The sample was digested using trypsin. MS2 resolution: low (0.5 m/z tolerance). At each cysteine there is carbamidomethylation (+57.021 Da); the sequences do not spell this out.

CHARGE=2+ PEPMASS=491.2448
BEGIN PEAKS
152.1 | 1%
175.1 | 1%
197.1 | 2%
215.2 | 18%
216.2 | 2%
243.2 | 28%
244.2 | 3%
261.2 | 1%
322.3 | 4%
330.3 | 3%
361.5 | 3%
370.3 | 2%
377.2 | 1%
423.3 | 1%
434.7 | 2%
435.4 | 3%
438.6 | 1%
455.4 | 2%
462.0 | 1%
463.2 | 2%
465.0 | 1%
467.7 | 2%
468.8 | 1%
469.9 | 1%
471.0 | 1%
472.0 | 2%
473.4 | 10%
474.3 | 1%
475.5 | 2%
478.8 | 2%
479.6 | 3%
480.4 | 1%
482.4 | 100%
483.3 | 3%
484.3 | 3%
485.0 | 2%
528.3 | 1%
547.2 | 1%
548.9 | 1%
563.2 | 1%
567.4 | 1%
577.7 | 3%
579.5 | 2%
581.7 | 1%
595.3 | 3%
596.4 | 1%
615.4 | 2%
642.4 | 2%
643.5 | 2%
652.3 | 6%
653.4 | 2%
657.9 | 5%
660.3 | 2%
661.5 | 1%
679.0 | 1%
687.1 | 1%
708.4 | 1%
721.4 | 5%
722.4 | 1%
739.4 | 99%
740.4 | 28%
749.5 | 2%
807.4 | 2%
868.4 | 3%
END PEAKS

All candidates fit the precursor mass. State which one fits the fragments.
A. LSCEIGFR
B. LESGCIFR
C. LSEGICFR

Best fit: B
Matching b and y ions: 7 for A, 14 for B and 10 for C.

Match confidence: very strong
Fragment matches: 215.2 [a2], 243.2 [b2], 322.3 [y2], 330.3 [b3], 435.4 [y3], 482.4 [precursor-H2O²⁺], 595.3 [y4], 596.4 [y4 13C], 652.3 [y5], 653.4 [y5 13C], 660.3 [b6], 661.5 [b6 13C], 721.4 [y6-H2O], 722.4 [y6-H2O 13C], 739.4 [y6], 740.4 [y6 13C], 807.4 [b7], 868.4 [y7]